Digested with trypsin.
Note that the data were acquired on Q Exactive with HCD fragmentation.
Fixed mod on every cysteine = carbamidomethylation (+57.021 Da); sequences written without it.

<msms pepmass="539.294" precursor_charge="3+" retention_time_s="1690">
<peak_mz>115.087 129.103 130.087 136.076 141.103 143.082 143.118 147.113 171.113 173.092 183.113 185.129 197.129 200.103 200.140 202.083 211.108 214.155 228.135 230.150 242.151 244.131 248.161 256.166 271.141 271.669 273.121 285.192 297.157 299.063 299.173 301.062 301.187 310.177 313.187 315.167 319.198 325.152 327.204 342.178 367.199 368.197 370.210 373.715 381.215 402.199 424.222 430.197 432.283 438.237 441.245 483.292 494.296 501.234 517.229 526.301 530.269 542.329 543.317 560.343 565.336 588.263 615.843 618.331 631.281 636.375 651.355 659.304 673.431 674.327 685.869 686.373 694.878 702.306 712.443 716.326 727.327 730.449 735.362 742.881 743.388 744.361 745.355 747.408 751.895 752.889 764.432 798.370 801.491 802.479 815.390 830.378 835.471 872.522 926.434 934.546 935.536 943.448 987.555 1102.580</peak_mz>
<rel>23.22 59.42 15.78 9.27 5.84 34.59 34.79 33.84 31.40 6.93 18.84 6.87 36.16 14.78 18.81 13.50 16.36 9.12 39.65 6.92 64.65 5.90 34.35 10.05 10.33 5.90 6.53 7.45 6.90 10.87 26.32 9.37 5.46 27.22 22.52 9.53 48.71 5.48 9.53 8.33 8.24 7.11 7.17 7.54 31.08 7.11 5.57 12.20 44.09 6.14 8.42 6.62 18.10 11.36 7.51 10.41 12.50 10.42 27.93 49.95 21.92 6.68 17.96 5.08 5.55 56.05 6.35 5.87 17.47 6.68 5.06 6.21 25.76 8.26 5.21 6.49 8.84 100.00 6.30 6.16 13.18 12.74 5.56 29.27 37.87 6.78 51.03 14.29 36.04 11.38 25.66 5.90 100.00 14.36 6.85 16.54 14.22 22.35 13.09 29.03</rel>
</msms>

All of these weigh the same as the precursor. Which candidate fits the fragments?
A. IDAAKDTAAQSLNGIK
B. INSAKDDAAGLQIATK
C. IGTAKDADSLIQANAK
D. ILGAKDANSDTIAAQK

The answer is INSAKDDAAGLQIATK, option B.

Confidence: almost certain
Fragment ions:
internal-AA-CO: 115.09
y1-H2O: 129.10
y1-NH3: 130.09
internal-AA: 143.08
internal-GL-CO: 143.12
y1: 147.11
internal-GL: 171.11
internal-AT: 173.09
internal-IA: 185.13
internal-AAG: 200.10
a2: 200.14
internal-NS: 202.08
b2-NH3: 211.11
internal-LQ-CO: 214.16
b2: 228.14
y2-H2O: 230.15
internal-LQ: 242.15
internal-KD: 244.13
y2: 248.16
y5-H2O++: 271.67
internal-NSA: 273.12
b3-H2O: 297.16
internal-GLQ: 299.17
y3-H2O: 301.19
internal-QIA: 313.19
b3: 315.17
y3: 319.20
b4-H2O: 368.20
internal-AGLQ: 370.21
internal-SAKD: 402.20
internal-AKDD: 430.20
y4: 432.28
y5-H2O: 542.33
y5-NH3: 543.32
y5: 560.34
y12++: 615.84
y13++: 651.36
y6: 673.43
y14-H2O++: 685.87
y14-H2O++ isotope: 686.37
y14++: 694.88
y7-H2O: 712.44
b7-NH3: 727.33
y7: 730.45
y15-H2O++: 742.88
y15-NH3++: 743.39
b7: 744.36
y15++: 751.90
b8-NH3: 798.37
y8: 801.49
b8: 815.39
y9: 872.52
b10-NH3: 926.43
b10: 943.45
y10: 987.56
y11: 1102.58